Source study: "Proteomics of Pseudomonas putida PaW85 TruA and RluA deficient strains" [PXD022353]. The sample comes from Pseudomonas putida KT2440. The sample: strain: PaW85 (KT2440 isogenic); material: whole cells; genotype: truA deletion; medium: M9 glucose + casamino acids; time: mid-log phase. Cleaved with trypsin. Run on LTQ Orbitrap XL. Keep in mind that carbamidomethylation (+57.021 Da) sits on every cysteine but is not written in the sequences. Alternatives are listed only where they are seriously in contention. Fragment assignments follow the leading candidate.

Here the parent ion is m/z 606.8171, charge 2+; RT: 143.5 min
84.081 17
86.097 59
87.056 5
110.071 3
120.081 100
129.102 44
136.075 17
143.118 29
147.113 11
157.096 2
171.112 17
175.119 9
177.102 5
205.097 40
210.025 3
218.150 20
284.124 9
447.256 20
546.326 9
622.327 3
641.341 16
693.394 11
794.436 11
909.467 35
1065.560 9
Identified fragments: imm(K-NH3) at 84.08; imm(F) at 120.08; y(1)-H2O+ at 129.10; y(1)+ at 147.11; int GV at 157.10; a(2)+ at 177.10; b(2)+ at 205.10; y(2)+ at 218.15; y(4)+ at 447.26; y(5)+ at 546.33; y(6)+ at 693.39; y(7)+ at 794.44; y(8)+ at 909.47; y(10)+ at 1065.56
Candidates, best first:
* FGVDTFVTQAK (confidence 0.99)
Modified residues: none; Theoretical neutral mass: 1211.6186 Da; Precursor mass error: +0.8 ppm; Share of listed intensity explained: 66%; Bond coverage: 9 of 10; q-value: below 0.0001; Neutral mass: 1211.620 Da; Residues whose order the peaks leave open: T8-Q9